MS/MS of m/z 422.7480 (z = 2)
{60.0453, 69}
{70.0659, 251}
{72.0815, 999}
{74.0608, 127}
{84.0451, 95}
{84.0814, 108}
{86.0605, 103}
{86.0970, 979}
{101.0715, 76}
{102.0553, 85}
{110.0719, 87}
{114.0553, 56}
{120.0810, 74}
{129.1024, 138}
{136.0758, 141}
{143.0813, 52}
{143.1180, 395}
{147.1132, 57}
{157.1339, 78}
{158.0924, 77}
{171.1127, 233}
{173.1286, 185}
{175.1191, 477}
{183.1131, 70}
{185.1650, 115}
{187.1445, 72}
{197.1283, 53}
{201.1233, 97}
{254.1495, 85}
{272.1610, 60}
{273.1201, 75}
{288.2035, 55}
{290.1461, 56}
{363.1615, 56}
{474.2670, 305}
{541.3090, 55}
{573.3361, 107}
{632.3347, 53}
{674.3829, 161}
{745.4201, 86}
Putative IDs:
- VATVAIDR (confidence 99%)
Matched intensity: 70%
Bond coverage: 6 of 7
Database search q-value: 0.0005
Residues the ladder does not order: A5-I6
Fragment annotation: {"72.0815": "imm(V)", "74.0608": "imm(T)", "86.0970": "imm(L/I)", "143.1180": "a2+", "158.0924": "y1-NH3+", "171.1127": "b2+", "173.1286": "internal TV-CO", "175.1191": "y1+", "183.1131": "internal TV-H2O", "201.1233": "internal TV", "254.1495": "b3-H2O+", "272.1610": "b3+", "273.1201": "y2-NH3+", "290.1461": "y2+", "474.2670": "y4+", "573.3361": "y5+", "674.3829": "y6+", "745.4201": "y7+"}

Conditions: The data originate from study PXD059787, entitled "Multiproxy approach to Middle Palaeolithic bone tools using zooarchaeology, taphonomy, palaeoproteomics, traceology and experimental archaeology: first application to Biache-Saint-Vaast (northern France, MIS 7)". Proteins were digested with trypsin. The spectra were recorded with HCD fragmentation.